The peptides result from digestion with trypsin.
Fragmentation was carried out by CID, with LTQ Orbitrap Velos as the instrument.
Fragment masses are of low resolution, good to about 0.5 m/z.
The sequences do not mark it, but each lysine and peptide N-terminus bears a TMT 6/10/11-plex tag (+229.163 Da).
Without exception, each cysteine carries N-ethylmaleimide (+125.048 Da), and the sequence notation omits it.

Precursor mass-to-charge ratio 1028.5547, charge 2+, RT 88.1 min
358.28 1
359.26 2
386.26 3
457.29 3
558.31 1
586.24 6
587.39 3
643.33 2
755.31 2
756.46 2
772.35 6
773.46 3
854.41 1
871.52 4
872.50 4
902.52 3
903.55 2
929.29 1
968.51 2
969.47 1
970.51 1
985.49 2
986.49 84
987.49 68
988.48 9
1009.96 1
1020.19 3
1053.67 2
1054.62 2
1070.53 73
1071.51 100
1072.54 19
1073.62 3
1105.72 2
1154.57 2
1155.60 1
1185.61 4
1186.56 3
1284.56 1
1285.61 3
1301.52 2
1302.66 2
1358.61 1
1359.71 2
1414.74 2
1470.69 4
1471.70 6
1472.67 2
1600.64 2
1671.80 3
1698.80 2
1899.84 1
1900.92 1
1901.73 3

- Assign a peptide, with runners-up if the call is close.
  1. GVAEGEVDPAFGPLEALR - confident

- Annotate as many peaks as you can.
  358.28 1 a2
359.26 2 y3
386.26 3 b2
457.29 3 b3
558.31 1 unassigned
586.24 6 b4
587.39 3 b4 iso1
643.33 2 b5
755.31 2 unassigned
756.46 2 unassigned
772.35 6 b6
773.46 3 b6 iso1
854.41 1 unassigned
871.52 4 b7
872.50 4 unassigned
902.52 3 y8
903.55 2 unassigned
929.29 1 unassigned
968.51 2 b8-18
969.47 1 unassigned
970.51 1 unassigned
985.49 2 unassigned
986.49 84 b8
987.49 68 unassigned
988.48 9 unassigned
1009.96 1 unassigned
1020.19 3 unassigned
1053.67 2 unassigned
1054.62 2 unassigned
1070.53 73 y10
1071.51 100 unassigned
1072.54 19 unassigned
1073.62 3 unassigned
1105.72 2 unassigned
1154.57 2 b10
1155.60 1 b10 iso1
1185.61 4 y11
1186.56 3 y11 iso1
1284.56 1 unassigned
1285.61 3 unassigned
1301.52 2 b11
1302.66 2 b11 iso1
1358.61 1 unassigned
1359.71 2 unassigned
1414.74 2 unassigned
1470.69 4 y14
1471.70 6 unassigned
1472.67 2 unassigned
1600.64 2 unassigned
1671.80 3 unassigned
1698.80 2 unassigned
1899.84 1 unassigned
1900.92 1 unassigned
1901.73 3 unassigned

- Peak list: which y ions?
  y3, y8, y10, y11 and y14.

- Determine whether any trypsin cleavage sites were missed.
  Missed cleavages: none.

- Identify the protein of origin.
  Alpha-1,3-mannosyl-glycoprotein 4-beta-N-acetylglucosaminyltransferase B (Mgat4b, Q812F8), residues 509 to 526.